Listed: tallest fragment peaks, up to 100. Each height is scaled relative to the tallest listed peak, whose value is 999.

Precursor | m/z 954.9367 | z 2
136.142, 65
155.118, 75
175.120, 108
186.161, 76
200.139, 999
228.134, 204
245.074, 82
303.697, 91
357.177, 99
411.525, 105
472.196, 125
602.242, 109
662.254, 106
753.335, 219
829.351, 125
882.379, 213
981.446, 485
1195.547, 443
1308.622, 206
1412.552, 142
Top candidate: [Carbamidomethyl]-GIEDELDVVEGMQFDR, probability 0.70
Measured neutral mass: 1907.859 Da
Identified fragments: 175.12 [y1] | 200.14 [a2] | 228.13 [b2] | 245.07 [int ED] | 357.18 [b3] | 472.20 [b4] | 753.34 [y6] | 829.35 [b7] | 882.38 [y7] | 981.45 [y8] | 1195.55 [y10] | 1308.62 [y11]

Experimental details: Experimental condition: organism: Helicobacter pylori. Protease: trypsin.